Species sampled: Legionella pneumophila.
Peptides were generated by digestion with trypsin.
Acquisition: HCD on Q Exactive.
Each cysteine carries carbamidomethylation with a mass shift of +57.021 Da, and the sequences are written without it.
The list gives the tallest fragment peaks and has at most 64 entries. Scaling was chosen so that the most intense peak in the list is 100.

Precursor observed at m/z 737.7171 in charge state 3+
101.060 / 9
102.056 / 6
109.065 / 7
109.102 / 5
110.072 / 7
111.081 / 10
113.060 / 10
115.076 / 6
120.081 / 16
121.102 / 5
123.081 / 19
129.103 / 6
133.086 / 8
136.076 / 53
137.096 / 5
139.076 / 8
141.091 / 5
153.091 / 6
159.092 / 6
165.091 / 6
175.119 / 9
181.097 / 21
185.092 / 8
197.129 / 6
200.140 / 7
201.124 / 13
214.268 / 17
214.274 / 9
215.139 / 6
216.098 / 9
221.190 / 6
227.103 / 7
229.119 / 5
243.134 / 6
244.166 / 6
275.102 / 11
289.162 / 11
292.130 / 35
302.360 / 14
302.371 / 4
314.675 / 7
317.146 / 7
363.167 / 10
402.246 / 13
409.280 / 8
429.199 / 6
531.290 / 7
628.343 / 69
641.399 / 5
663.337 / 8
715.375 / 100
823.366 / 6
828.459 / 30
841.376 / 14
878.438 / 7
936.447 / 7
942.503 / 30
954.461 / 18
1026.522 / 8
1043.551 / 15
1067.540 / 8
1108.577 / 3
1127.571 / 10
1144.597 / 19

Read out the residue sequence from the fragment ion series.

For the precursor at m/z 737.7171 in charge state 3+, the neutral mass is 2210.129 Da.

Stepping through the y ions from the C-terminus, beginning from water plus a proton (19.018):
y1 175.119: +156.101 = R
y ion 289.162: +114.043 = a mass that would fit N, or G + G
y ion 402.246: +113.084 = L/I
y ion 531.290: +129.044 = E
y ion 628.343: +97.053 = P
y ion 715.375: +87.032 = S
y ion 828.459: +113.084 = L/I
y ion 942.503: +114.044 = N
y ion 1043.551: +101.048 = T
y ion 1144.597: +101.046 = T
Final y -> MH+: 1066.54 = a gap, left open

b series (read from the N-terminus; start 1.007, a proton):
b2 292.130: +291.123 = perhaps Q + Y (order unknown)
b3 363.167: +71.037 = A
b ion 841.376: +478.209 = a gap, left open
b ion 954.461: +113.085 = L/I
b ion 1067.540: +113.079 = L/I

Combined: (291.123 Da)A(478.209 Da)LLTTNLSPEL(114.043 Da)R. These steps give only the mass of each gap. L is written for L/I.

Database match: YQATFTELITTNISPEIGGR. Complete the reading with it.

The gap of 291.123 is YQ, calculated 291.122.
The gap of 478.209 is TFTE, calculated 478.206.
The gap of 114.043 is GG, calculated 114.043.
Peptide mass: 2210.122 Da (calculated).

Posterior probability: 0.99
What each peak is: 175.119 = y1; 289.162 = y3; 402.246 = y4; 531.290 = y5; 628.343 = y6; 314.675 = y6^2; 715.375 = y7; 828.459 = y8; 942.503 = y9; 1043.551 = y10; 1144.597 = y11; 292.130 = b2; 363.167 = b3; 841.376 = b7; 954.461 = b8; 1067.540 = b9; 1026.522 = y10-NH3; 1127.571 = y11-NH3; 275.102 = b2-NH3; 823.366 = b7-H2O; 936.447 = b8-H2O; 185.092 = internal-SP; 197.129 = internal-IT-H2O; 201.124 = internal-IS; 215.139 = internal-IT; 216.098 = internal-TN; 227.103 = internal-PE; 243.134 = internal-EL; 317.146 = internal-TTN; 102.056 = Imm-E; 120.081 = Imm-F; 136.076 = Imm-Y